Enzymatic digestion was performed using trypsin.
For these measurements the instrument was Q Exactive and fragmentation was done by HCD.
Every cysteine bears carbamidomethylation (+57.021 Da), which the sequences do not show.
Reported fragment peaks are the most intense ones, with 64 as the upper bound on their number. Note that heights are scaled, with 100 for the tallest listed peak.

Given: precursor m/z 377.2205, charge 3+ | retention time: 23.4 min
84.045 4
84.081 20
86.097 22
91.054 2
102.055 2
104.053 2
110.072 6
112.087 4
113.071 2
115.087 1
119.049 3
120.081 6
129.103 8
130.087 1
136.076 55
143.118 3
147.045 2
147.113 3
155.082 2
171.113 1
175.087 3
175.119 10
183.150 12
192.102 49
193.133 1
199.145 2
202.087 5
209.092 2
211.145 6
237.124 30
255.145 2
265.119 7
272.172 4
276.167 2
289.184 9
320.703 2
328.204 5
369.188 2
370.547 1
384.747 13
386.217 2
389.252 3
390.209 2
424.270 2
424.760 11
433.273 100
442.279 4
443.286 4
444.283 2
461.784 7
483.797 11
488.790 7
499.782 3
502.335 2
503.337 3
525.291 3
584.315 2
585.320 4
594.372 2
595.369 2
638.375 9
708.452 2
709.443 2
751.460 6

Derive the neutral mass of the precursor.
The neutral mass is 1128.640 Da, from (m/z − 1.00728) × 3.

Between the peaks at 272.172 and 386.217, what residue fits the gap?
The residue mass of asparagine (N) is 114.043, which matches the gap of 114.045.

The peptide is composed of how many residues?
9 residues.

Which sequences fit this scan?
YTPLLRNPR, firm

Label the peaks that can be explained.
y7²⁺ = 433.273 | immonium Y = 136.076 | a2 = 237.124 | immonium L/I = 86.097 | y6²⁺ = 384.747 | internal PL-CO = 183.150 | y8²⁺ = 483.797 | y7-NH3²⁺ = 424.760 | y1 = 175.119 | y5-NH3 = 638.375 | y7³⁺ = 289.184 | b2 = 265.119 | internal PL = 211.145 | y6-NH3 = 751.460 | y5²⁺ = 328.204 | y2 = 272.172 | immonium R-NH3 = 112.087 | y4-NH3 = 525.291 | y3 = 386.217 | y2-NH3 = 255.145 | internal PLLRN = 594.372 | y3-NH3 = 369.188